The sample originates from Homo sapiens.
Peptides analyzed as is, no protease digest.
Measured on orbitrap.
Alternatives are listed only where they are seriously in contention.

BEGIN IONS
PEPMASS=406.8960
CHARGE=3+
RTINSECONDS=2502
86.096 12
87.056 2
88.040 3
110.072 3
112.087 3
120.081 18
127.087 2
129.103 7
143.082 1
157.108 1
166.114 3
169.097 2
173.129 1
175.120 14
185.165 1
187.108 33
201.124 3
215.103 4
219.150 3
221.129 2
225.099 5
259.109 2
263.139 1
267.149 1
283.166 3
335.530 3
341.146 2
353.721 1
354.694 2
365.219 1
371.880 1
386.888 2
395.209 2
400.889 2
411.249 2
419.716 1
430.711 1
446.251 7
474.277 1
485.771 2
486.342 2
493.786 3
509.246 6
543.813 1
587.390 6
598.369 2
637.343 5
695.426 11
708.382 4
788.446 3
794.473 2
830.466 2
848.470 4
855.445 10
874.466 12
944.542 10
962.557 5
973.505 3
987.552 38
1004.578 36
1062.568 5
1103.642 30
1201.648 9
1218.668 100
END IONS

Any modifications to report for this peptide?
None to report.

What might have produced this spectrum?
DVIQRFERR
Match probability: 99%

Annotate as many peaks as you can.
{"parent": 1218.668, "y7-NH3": 987.552, "y7": 1004.578, "a2": 187.108, "y8": 1103.642, "F immonium": 120.081, "y1": 175.120, "L/I immonium": 86.096, "y6-NH3": 874.466, "y6++": 446.251, "b2": 215.103, "a1": 88.040, "y2++": 166.114, "y7+++": 335.530, "R-NH3 immonium": 112.087, "y7-H2O++": 493.786, "parent-H2O+++": 400.889, "y1-H2O": 157.108, "y8-NH3++": 543.813}
Probable co-eluting peptide: NTFFAKNGYR/3 at m/z 406.54, with y4 509.246, y5 637.343, y6 708.382, y7 855.445